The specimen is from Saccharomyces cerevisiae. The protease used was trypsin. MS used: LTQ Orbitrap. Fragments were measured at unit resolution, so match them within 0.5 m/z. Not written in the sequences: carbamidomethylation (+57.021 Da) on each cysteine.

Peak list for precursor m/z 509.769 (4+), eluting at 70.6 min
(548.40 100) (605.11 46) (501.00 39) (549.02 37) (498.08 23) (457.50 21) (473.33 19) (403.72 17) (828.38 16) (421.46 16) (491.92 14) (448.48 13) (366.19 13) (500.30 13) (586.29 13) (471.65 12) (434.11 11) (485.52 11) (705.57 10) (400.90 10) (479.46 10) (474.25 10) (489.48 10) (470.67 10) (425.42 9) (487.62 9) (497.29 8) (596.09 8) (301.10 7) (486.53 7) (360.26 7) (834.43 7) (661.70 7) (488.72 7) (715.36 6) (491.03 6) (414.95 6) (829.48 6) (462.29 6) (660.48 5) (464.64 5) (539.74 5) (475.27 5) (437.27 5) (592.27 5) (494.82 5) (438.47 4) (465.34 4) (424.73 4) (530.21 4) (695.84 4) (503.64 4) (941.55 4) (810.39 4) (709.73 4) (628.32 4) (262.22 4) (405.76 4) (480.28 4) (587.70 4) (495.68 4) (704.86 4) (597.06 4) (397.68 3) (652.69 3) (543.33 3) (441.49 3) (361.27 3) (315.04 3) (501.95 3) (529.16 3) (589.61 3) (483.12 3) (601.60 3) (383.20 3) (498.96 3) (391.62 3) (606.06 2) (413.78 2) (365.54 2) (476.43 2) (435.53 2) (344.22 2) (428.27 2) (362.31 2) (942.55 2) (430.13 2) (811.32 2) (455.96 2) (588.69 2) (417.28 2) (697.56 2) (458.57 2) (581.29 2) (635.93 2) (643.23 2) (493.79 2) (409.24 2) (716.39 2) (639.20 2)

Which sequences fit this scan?
LDHYVSLITQQHPIESR
Certainty: confident, 99%

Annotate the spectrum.
548.40: y9++ | 605.11: y10++ | 498.08: y8++ | 403.72: y10+++ | 828.38: b7 | 366.19: b3 | 471.65: b8++ | 479.46: b12+++ | 715.36: b6 | 829.48: b7 iso1 | 941.55: b8 | 628.32: b5 | 262.22: y2 | 529.16: b4 | 942.55: b8 iso1 | 716.39: b6 iso1

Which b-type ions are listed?
b3, b4, b5, b6, b7, b8 and b12.

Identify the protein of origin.
RQC trigger complex helicase SLH1 (SLH1, P53327), residues 690 to 706.